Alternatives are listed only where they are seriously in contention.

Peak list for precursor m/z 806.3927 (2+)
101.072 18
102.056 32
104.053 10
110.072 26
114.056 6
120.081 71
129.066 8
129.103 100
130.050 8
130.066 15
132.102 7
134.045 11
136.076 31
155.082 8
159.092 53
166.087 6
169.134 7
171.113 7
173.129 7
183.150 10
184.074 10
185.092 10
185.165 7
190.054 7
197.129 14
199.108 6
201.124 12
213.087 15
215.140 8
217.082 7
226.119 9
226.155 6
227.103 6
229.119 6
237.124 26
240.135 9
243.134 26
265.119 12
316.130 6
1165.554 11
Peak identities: {"y1+ +L": 132.102, "b2+ +TY": 265.119, "b10+": 1165.554, "y2-H2O+": 243.134, "a2+": 237.124, "imm(E)": 102.056, "imm(F)": 120.081, "imm(Y)": 136.076, "imm(W)": 159.092}
Proposed peptide: TYFNKPDIDAWEL
Confidence: 90%
PTMs: none; Elemental formula: C76H106N16O23; Calculated mass: 1610.7617 Da; Mass error: +5.7 ppm; Bond coverage: 3 of 12; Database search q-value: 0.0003; Source protein: Cytochrome c oxidase subunit 5A, mitochondrial (Cox5a, P12787); Observed mass: 1610.771 Da; Order taken from the database: T1-Y2, F3-A10, W11-E12

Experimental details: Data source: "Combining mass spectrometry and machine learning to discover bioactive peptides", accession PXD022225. Derived from Mus musculus. Conditions of this sample: material: brain; strain: C57BL/KS; genotype: Lepr db/+; health: lean control; time: age 15 weeks. Digestion protocol: none (no protease). These are HCD spectra.